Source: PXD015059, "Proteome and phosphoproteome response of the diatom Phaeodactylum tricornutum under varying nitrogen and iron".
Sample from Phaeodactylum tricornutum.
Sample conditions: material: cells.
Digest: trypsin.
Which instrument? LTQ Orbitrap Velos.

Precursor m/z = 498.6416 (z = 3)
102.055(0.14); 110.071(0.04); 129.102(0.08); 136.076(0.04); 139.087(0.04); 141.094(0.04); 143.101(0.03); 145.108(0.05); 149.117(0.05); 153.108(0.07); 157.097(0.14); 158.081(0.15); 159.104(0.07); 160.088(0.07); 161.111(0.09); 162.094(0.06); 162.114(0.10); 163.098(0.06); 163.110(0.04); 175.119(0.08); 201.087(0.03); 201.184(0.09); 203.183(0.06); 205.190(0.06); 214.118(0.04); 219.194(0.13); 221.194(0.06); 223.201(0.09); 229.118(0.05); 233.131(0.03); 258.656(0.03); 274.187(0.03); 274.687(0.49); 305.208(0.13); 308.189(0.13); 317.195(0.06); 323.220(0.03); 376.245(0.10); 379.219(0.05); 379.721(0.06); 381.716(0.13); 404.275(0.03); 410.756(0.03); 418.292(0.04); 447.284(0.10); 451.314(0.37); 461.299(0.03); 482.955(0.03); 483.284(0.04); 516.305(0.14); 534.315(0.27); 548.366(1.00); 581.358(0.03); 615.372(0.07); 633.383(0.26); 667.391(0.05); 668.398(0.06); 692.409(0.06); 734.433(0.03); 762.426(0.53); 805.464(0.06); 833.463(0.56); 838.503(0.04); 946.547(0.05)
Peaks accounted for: 102.06 -> Imm-E, 201.09 -> internal EA, 229.12 -> internal VE, 274.69 -> y2^2, 305.21 -> whole tag, 376.25 -> b1, 447.28 -> b2, 451.31 -> y1, 516.31 -> b3-H2O, 534.32 -> b3, 548.37 -> y2, 615.37 -> b4-H2O, 633.38 -> b4, 734.43 -> a5, 762.43 -> b5, 805.46 -> a6, 833.46 -> b6, 946.55 -> b7
Ranking:
- [iTRAQ8plex]-AASVEALPK[iTRAQ8plex]	0.99
Modifications: an iTRAQ 8-plex tag on the N-terminus and an iTRAQ 8-plex tag on K9; Elemental formula: C53[13C]14H116N16[15N]2O19; Calculated mass: 1492.9075 Da; Precursor error: -3.0 ppm; Share of listed intensity explained: 61%; Bond coverage: 8 of 8; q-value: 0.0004; Source protein: Glutamine synthetase (PTTT1_LOCUS15412, A0A8J9X178); Organism: Phaeodactylum tricornutum; Observed mass: 1492.903 Da; Order not shown by the fragments: none